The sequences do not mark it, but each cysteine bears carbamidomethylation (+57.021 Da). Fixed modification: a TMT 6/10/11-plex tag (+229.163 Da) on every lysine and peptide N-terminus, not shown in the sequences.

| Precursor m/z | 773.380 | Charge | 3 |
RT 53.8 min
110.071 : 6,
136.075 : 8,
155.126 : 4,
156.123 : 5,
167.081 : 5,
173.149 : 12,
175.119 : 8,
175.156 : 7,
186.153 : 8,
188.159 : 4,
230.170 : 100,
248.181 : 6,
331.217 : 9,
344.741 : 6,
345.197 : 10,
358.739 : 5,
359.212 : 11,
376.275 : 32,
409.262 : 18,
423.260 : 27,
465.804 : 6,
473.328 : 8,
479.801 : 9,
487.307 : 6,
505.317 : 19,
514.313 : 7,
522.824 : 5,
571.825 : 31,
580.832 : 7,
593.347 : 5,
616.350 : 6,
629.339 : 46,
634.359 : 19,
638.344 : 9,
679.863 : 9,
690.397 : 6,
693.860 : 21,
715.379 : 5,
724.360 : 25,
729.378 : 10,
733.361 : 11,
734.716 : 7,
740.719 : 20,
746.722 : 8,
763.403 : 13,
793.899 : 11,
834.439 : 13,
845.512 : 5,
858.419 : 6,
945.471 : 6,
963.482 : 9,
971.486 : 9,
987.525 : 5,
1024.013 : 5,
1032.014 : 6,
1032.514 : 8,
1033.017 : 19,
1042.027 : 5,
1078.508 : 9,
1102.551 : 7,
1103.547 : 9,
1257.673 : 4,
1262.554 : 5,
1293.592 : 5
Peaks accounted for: 230.170: intact tag, 331.217: a1, 358.739: b2^2, 359.212: b1, 376.275: y1, 423.260: b3^2, 479.801: b4^2, 487.307: y2-H2O, 505.317: y2, 514.313: b5-H3PO4^2, 571.825: b6-H3PO4^2, 616.350: y3-H2O, 629.339: b7-H3PO4^2, 634.359: y3, 693.860: b8-H3PO4^2, 729.378: b9-H3PO4^2, 740.719: precursor-H3PO4^3, 763.403: y4, 793.899: b10-H3PO4^2, 834.439: y5, 845.512: b3, 858.419: b11-H3PO4^2, 945.471: y6-H2O, 963.482: y6, 1078.508: y7, 1257.673: b7-H3PO4, 1262.554: y9-H3PO4
Assignment: EKEIS[Phospho]DDEAEEEK (secure, 99%)
PTMs: phosphorylation on S5
Elemental formula: C86[13C]12H160N18[15N]3O40P
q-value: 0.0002
Neutral mass: 2317.118 Da
Order not fixed by the main ion series: S5-D6

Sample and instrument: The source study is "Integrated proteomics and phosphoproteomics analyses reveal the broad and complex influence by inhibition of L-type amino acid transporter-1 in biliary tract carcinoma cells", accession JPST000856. Derived from Homo sapiens. Experimental condition: strain: HuCCT1; material: biliary tract cancer cells; extract: IMAC phosphopeptide enrichment. Digestion was done with trypsin. MS/MS acquired on Q Exactive.